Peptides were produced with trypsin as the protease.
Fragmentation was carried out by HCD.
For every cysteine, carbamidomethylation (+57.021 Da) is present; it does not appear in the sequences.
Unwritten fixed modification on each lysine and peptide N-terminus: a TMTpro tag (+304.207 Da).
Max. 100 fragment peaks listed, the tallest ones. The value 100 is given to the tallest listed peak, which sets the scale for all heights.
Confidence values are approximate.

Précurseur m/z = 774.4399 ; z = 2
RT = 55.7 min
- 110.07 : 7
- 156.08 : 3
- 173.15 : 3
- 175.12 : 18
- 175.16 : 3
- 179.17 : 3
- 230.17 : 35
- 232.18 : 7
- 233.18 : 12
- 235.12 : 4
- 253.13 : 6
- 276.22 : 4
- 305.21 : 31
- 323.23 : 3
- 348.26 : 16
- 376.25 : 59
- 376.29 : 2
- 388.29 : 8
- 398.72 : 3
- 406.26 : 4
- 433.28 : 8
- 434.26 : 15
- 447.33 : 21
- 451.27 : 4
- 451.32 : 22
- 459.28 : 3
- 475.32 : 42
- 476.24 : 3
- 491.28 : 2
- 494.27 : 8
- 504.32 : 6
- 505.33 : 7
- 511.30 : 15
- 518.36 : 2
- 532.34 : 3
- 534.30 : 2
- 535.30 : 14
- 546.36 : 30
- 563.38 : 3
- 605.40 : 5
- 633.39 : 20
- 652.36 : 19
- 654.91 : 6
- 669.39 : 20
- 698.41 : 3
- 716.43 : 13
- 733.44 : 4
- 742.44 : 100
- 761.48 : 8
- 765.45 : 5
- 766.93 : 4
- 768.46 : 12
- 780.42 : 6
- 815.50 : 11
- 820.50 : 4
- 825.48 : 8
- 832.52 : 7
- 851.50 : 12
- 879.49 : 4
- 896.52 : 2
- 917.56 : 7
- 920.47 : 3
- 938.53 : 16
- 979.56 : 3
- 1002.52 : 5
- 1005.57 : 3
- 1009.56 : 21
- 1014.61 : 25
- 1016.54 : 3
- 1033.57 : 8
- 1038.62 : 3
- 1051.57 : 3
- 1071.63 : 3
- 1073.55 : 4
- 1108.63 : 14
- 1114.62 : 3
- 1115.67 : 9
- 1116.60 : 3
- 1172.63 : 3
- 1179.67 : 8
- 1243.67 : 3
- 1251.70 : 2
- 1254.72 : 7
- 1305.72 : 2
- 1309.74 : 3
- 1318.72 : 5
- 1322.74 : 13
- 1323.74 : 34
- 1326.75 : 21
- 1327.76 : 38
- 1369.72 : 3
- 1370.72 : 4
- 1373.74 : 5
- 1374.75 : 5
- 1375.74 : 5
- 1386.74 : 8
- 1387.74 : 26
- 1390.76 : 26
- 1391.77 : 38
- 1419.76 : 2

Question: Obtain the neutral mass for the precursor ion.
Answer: The value is 1546.865 Da, the product of (m/z − 1.00728) and 2.

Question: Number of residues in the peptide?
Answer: Peptide length = 8 residues.

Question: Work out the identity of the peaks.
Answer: 451.32 [y1]; 669.39 [y2]; 768.46 [y3]; 1002.52 [y5]; 1073.55 [y6]; 1172.63 [y7]; 376.25 [b1]; 475.32 [b2]; 546.36 [b3]; 633.39 [b4]; 780.42 [b5]; 879.49 [b6]; 652.36 [y2-NH3]; 938.53 [y5-CH4SO]; 1009.56 [y6-CH4SO]; 1108.63 [y7-CH4SO]; 716.43 [b5-CH4SO]; 815.50 [b6-CH4SO]; 1033.57 [b7-CH4SO]; 348.26 [a1]; 447.33 [a2]; 518.36 [a3]; 605.40 [a4]; 851.50 [a6]; 742.44 [parent-CH4SO²⁺]; 305.21 [intact tag]

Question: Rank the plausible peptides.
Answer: AVASM[Oxidation]VW[Dioxidation]K
Posterior probability: 0.90
Next best: none in contention

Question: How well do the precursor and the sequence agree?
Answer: From the calculated m/z, 774.4410, an error of -1.4 ppm follows.

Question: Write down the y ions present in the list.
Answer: y1, y2, y3, y5, y6 and y7.

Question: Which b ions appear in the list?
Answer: b1, b2, b3, b4, b5 and b6.